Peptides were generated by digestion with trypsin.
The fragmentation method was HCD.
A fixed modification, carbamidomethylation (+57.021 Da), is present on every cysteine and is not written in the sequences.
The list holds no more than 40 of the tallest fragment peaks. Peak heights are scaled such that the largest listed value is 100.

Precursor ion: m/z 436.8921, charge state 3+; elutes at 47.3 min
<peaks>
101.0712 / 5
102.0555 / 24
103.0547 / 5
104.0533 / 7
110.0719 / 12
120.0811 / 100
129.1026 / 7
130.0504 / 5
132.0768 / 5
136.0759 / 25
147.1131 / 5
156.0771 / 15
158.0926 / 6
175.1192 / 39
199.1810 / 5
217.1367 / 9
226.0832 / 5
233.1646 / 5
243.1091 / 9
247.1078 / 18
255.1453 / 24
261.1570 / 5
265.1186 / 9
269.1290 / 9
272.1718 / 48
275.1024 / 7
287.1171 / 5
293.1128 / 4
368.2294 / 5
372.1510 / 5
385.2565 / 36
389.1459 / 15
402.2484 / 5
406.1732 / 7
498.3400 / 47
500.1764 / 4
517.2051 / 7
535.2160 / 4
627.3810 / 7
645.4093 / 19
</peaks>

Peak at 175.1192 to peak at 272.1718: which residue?
The spacing comes out at 97.0526. That corresponds to proline (P), residue mass 97.0528.

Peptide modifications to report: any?
No, none.

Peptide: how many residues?
Residues: 10.

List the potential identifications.
EYNQEFLLPR, probability 99%

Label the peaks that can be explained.
101.0712  imm(Q)
102.0555  a1
120.0811  imm(F)
136.0759  imm(Y)
158.0926  y1-NH3
175.1192  y1
243.1091  internal NQ
255.1453  y2-NH3
265.1186  a2
272.1718  y2
275.1024  b2-H2O
293.1128  b2
368.2294  y3-NH3
372.1510  internal NQE
385.2565  y3
389.1459  b3-H2O
406.1732  internal YNQ
498.3400  y4
517.2051  b4-H2O
535.2160  b4
645.4093  y5

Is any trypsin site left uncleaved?
None present.

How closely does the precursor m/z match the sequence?
With a calculated m/z of 436.8909, the error comes to +2.6 ppm.